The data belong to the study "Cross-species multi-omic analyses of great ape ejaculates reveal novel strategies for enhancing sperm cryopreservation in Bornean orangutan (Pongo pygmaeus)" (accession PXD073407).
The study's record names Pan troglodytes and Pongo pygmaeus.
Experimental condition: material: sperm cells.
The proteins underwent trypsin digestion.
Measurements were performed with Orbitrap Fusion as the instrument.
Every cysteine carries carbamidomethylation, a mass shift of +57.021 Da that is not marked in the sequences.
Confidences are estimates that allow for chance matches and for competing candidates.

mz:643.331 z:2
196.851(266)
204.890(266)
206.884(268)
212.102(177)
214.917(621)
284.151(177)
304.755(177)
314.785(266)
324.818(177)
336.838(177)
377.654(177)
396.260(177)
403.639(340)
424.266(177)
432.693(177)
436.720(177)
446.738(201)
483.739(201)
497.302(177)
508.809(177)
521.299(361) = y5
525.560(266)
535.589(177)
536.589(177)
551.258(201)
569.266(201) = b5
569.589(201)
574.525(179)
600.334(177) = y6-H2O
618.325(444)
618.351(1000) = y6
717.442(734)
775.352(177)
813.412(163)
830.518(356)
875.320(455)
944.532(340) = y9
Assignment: EDPNLVPSISSK - good
Modified residues: none
Chemical formula: C55H92N14O21
Calculated mass: 1284.6561 Da
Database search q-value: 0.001
From protein: Cytochrome c oxidase subunit 5B, mitochondrial (COX5B, H2QIE1)
Protein positions: 75-86
Organism: Pan troglodytes
Measured neutral mass: 1284.647 Da